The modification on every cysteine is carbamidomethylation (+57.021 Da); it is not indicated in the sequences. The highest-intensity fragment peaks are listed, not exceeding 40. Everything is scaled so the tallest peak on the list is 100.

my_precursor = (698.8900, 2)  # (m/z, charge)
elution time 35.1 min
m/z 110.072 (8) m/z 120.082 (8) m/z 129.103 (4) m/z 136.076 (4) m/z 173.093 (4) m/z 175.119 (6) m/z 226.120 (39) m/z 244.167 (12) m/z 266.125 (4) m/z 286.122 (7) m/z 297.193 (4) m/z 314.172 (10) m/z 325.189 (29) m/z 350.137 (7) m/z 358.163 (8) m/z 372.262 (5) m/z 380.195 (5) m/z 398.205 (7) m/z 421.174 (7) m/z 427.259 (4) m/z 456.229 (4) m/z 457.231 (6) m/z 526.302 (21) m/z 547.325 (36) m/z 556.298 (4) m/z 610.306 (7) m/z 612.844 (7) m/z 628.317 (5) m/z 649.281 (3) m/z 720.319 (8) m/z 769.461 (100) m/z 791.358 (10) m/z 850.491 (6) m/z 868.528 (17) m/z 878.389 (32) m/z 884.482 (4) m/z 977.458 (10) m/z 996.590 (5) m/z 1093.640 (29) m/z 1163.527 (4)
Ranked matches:
- ATMPQVPGGSVKPK	very strong, 99%
Mods: none | Elemental formula: C61H105N17O18S | Error: +7.9 ppm | Protein match: NHS-like protein 1 (NHSL1, Q5SYE7) | Position in protein: 826-839 | Precursor neutral mass: 1395.765 Da | Residues whose order the peaks leave open: A1-T2, P7-V11, P13-K14
Assignments: 769.461 -> y8+, 226.120 -> internal PQ, 547.325 -> y11++, 325.189 -> internal PQV, 1093.640 -> y11+, 526.302 -> internal PGGSVK, 868.528 -> y9+, 244.167 -> y2+, 610.306 -> b6-H2O+, 612.844 -> y12++, 286.122 -> b3-H2O+, 398.205 -> internal PGGSV, 372.262 -> y3+, 628.317 -> b6+, 996.590 -> y10+, 173.093 -> b2+, 456.229 -> internal MPQV, 129.103 -> y1-H2O+

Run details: Species sampled: Homo sapiens. Cleaved with trypsin. Fragmented by HCD.